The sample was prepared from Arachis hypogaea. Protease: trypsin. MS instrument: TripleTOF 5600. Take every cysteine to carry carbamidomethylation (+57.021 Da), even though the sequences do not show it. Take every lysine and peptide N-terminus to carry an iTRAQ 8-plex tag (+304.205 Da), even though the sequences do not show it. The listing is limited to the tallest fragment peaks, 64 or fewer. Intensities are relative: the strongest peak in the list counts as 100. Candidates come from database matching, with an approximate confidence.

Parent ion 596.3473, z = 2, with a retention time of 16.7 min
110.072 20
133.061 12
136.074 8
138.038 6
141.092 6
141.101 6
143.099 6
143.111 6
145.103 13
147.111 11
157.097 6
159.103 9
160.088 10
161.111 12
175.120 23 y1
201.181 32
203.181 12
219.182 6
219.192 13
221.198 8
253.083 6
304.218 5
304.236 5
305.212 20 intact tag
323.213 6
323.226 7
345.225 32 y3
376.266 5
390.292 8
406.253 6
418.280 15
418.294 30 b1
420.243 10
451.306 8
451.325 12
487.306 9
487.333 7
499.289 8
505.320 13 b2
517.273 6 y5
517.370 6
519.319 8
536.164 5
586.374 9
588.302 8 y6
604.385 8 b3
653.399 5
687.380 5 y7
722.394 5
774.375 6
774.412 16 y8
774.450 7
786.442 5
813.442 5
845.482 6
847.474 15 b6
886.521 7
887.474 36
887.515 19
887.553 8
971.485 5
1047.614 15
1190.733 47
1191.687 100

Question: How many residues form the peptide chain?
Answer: Residue count: 9.

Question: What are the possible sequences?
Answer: LSVAGDLGR
How sure: 0.99

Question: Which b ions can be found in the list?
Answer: b1, b2, b3 and b6.

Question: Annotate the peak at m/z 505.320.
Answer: The peak at m/z 505.320 is the ion b2, which here means the first 2 residues (LS), charge 1+.